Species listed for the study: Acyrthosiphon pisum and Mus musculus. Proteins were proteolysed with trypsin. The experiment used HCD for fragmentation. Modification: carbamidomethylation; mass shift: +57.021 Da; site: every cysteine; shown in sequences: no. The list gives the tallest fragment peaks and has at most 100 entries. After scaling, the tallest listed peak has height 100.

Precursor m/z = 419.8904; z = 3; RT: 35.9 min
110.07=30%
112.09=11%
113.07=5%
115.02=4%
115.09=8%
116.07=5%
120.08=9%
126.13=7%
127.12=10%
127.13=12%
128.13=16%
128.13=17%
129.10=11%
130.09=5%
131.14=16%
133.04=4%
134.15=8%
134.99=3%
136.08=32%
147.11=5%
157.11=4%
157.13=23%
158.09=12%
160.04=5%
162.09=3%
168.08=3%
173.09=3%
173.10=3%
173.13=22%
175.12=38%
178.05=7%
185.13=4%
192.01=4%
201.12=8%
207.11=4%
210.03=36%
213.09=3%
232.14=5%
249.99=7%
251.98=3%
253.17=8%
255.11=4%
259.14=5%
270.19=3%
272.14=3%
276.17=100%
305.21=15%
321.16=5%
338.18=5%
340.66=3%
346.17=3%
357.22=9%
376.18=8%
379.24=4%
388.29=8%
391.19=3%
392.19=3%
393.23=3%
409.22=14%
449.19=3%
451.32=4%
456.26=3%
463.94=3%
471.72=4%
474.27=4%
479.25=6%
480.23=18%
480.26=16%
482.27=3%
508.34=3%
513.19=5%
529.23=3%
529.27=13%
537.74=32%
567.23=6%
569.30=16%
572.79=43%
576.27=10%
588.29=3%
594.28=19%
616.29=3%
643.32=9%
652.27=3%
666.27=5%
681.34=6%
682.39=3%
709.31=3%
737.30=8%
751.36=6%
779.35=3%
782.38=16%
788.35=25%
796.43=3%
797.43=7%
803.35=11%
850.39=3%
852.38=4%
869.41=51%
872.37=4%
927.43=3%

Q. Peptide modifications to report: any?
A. No.

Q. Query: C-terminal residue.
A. R, that is, arginine.

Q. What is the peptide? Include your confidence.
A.
1. LSLRPDNADTR | firm

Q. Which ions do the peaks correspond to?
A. 175.12 [y1], 276.17 [y2], 391.19 [y3], 576.27 [y5], 788.35 [y7], 529.27 [y9++], 572.79 [y10++], 201.12 [b2], 682.39 [b6], 796.43 [b7], 157.11 [y1-H2O], 158.09 [y1-NH3], 259.14 [y2-NH3], 927.43 [y8-NH3], 173.13 [a2], 357.22 [SLR internal], 482.27 [LRPD internal], 513.19 [PDNAD internal], 112.09 [Imm-R-NH3]
Probably co-isolated: ALDRCYAAYR (3+), giving 185.13 [b2], 338.18 [y2], 409.22 [y3], 456.26 [b4], 480.26 [y4], 616.29 [b5], 643.32 [y5], 779.35 [b6], 803.35 [y6], 850.39 [b7]